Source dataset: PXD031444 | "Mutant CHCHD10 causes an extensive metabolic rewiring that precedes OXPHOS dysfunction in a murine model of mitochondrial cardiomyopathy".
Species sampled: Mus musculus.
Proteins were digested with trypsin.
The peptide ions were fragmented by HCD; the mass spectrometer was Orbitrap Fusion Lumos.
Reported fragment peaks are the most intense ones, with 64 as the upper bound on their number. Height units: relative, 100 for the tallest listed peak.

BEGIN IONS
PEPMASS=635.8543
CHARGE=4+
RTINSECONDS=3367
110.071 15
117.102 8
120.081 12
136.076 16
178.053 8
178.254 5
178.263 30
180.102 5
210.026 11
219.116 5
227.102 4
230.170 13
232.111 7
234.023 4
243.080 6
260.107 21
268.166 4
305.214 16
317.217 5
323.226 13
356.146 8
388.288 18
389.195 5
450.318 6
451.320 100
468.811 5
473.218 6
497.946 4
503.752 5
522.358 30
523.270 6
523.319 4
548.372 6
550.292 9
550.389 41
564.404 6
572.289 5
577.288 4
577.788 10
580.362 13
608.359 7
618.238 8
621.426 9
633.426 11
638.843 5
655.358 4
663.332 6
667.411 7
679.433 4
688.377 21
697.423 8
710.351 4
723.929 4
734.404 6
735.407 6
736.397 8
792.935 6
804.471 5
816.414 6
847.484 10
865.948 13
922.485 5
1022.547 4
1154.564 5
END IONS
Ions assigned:
* 451.320 = y1
* 550.389 = y2
* 697.423 = y3
* 260.107 = b2
* 473.218 = b4
* 572.289 = b5
* 688.377 = b9 2+
* 865.948 = b12 2+
* 922.485 = b13 2+
* 633.426 = y3-CH4SO
* 232.111 = a2
* 356.146 = internal PEE
* 667.411 = internal SFK[TMTpro]
* 804.471 = internal HSFK[TMTpro]
* 110.071 = immonium H
* 120.081 = immonium F
* 305.214 = whole tag
Top hit: VC[Carbamidomethyl]VNVHSFK[TMTpro]PEELM[Oxidation]VK[TMTpro]
Confidence in the match: near certain, 99%
PTMs: carbamidomethylation on C2, a TMTpro tag on K9, oxidation on M14 and a TMTpro tag on K16; Molecular formula: C101[13C]14H188N24[15N]4O31S2; Precursor error: +3.7 ppm; Explained intensity: 45%; Backbone bonds with an ion: 8 of 15; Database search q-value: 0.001; Stretches of unproven order: V1-C2, V3-N4, H6-K9, P10-E12